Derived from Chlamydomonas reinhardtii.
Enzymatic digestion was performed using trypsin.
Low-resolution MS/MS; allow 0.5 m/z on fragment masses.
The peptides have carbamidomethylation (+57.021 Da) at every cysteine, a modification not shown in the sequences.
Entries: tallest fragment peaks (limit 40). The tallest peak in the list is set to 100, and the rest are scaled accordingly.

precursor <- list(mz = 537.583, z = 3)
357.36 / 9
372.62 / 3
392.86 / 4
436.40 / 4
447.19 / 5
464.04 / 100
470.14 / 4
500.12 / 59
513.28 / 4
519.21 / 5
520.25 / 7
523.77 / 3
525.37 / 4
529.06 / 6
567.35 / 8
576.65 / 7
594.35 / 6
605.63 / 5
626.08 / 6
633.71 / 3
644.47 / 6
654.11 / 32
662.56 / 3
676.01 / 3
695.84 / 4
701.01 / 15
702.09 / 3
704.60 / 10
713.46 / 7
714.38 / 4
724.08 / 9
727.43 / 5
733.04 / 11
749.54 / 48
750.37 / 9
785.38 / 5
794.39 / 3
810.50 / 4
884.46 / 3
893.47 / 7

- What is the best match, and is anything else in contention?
  IPDVCEAVCPWHK
ID confidence: 99%
Other contenders: n/a

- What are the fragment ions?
  y3 (470.14), y5 (727.43), y11^2 (701.01), y12^2 (749.54), y12^3 (500.12), b7 (785.38), b8 (884.46), b12^2 (733.04), b12-H2O^2 (724.08)

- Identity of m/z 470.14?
  The signal at m/z 470.14 corresponds to y3, namely the last 3 residues (WHK), charge 1+.

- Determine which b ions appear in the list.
  b7, b8 and b12.

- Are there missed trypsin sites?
  No.

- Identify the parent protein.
  RRM domain-containing protein (CHLRE_02g101950v5, A0A2K3E2C0), residues 169 to 181.